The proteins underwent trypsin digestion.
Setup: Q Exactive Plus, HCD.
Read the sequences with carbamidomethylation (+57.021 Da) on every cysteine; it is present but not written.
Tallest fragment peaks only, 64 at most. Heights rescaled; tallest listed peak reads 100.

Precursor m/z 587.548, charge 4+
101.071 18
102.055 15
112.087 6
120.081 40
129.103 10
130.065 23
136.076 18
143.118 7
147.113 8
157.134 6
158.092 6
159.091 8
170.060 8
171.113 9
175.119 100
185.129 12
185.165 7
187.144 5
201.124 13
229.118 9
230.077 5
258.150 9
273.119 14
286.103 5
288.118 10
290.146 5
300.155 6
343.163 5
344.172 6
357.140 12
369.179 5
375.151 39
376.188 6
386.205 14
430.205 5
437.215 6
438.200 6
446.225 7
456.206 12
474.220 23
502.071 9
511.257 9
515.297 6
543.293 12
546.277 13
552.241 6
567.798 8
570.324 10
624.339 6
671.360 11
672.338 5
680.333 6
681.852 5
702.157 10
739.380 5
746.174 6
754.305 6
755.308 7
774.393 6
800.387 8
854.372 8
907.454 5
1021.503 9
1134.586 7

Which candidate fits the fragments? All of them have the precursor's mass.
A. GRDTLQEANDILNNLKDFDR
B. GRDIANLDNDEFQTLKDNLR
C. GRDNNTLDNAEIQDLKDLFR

A = GRDTLQEANDILNNLKDFDR. The b and y ion matches total 16 for A, 1 for B and 1 for C.

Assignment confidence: 99%
Assignments:
* 175.119 = y1
* 120.081 = imm F
* 101.071 = imm Q
* 102.055 = imm E
* 273.119 = y2-NH3
* 543.293 = b5
* 511.257 = y8++
* 1021.503 = y8
* 800.387 = b7
* 567.798 = y9++
* 1134.586 = y9
* 552.241 = y4
* 680.333 = y5
* 624.339 = y10++
* 112.087 = imm R-NH3
* 437.215 = y3
* 774.393 = y13++
* 158.092 = y1-NH3
* 515.297 = a5
* 907.454 = y7
* 430.205 = b4
* 343.163 = int NDI
* 681.852 = y11++
* 290.146 = y2